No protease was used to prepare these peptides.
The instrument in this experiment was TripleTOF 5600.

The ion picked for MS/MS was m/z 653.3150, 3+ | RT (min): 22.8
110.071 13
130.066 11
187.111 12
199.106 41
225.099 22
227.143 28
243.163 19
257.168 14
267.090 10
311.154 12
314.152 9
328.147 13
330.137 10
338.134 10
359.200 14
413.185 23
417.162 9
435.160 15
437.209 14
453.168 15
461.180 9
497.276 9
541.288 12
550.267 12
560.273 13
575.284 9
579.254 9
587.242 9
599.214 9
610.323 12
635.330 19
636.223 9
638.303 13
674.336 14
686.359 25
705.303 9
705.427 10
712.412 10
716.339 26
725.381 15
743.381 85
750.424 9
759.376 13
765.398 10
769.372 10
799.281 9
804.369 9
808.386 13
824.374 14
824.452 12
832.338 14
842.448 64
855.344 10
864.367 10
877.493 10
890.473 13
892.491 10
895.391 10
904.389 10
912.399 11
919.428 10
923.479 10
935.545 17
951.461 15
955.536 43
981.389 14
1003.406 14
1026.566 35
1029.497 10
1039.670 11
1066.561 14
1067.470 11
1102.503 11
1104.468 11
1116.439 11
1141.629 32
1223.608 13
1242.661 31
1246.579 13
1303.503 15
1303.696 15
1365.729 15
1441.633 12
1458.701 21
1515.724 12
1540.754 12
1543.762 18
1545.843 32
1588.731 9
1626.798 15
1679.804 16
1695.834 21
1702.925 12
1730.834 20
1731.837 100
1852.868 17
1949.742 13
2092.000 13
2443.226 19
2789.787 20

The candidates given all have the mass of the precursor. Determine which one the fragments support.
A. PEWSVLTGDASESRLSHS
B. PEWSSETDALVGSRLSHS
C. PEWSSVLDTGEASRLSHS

B, that is, PEWSSETDALVGSRLSHS.

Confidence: 0.99
What each peak is: y3+ = 330.137, y6+ = 686.359, y7+ = 743.381, y8+ = 842.448, y9+ = 955.536, y10+ = 1026.566, y11+ = 1141.629, y12+ = 1242.661, y14+ = 1458.701, y16+ = 1731.837, b3+ = 413.185, b5+ = 587.242, b9+ = 1003.406, b14+ = 1515.724, b17+ = 1852.868, y2-H2O+ = 225.099, y7-H2O+ = 725.381, y8-H2O+ = 824.452, a2+ = 199.106, ETDA internal = 417.162, Imm-H = 110.071